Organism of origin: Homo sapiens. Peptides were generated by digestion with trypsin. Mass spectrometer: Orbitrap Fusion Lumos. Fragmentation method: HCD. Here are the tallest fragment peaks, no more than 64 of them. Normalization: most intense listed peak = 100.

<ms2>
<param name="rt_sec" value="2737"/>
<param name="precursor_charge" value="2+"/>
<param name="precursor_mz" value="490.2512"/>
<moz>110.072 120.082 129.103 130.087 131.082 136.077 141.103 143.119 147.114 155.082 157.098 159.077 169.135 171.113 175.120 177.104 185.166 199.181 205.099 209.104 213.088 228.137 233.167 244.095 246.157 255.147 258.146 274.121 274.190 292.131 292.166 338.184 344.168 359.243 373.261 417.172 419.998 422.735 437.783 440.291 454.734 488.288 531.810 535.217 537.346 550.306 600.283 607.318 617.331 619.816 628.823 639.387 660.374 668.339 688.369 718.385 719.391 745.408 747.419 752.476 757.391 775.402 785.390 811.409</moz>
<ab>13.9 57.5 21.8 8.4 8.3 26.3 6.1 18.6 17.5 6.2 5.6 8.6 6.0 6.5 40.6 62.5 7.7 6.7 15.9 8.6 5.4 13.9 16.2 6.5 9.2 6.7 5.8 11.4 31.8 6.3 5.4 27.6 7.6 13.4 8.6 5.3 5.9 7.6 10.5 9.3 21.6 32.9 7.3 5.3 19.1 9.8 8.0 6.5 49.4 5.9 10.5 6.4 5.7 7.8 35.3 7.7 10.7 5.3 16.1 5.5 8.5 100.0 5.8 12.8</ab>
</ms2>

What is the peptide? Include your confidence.
GFSAEQ[Deamidated]IAR
Match confidence: 0.99
Also possible: nothing close

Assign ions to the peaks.
120.082 -> F immonium, 131.082 -> internal SA-CO, 159.077 -> internal SA, 175.120 -> y1, 177.104 -> a2, 205.099 -> b2, 246.157 -> y2, 274.121 -> b3-H2O, 292.131 -> b3, 359.243 -> y3, 488.288 -> y4, 617.331 -> y5, 688.369 -> y6, 757.391 -> y7-H2O, 775.402 -> y7

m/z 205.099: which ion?
m/z 205.099 = b2; the first 2 residues (GF), charge 1+.